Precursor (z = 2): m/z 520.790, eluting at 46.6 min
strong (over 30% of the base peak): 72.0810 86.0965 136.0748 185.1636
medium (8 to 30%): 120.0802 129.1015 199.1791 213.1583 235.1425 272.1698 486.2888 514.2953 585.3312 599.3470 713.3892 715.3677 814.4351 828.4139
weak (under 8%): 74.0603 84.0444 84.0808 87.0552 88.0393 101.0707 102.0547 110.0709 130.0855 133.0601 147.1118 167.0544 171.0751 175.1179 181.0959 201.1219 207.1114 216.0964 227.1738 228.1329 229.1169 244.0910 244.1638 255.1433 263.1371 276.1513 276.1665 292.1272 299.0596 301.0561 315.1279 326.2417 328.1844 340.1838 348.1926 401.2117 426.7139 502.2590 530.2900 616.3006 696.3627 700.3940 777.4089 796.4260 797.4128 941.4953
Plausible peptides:
1) VLDQALEPR - 99%
Modified residues: none
Chemical formula: C45H77N13O15
Bond coverage: 8 of 8
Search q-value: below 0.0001
From protein: Valine--tRNA ligase (VARS1, A0A671YKS2)
Protein's organism: Sparus aurata
Measured neutral mass: 1039.565 Da
Order not fixed by the main ion series: none
Fragment matches: 175.1179 -> y1 +R, 272.1698 -> y2 +P, 401.2117 -> y3 +E, 514.2953 -> y4 +L, 585.3312 -> y5 +A, 713.3892 -> y6 +Q, 828.4139 -> y7 +D, 941.4953 -> y8 +L, 213.1583 -> b2 +VL, 328.1844 -> b3 +D, 255.1433 -> y2-NH3, 696.3627 -> y6-NH3, 348.1926 -> y6-H2O++, 185.1636 -> a2, 201.1219 -> internal LD-CO, 216.0964 -> internal DQ-CO, 229.1169 -> internal LD, 244.0910 -> internal DQ, 315.1279 -> internal DQA, 340.1838 -> internal LEP, 72.0810 -> imm V, 84.0444 -> imm E-H2O, 86.0965 -> imm L/I, 88.0393 -> imm D, 101.0707 -> imm Q, 102.0547 -> imm E

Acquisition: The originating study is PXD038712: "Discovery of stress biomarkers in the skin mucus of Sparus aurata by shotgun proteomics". Taxonomy: Sparus aurata. Sample conditions: material: skin mucus; treatment: hypoxia. The protease used was trypsin. Measurements were performed with Q Exactive as the instrument.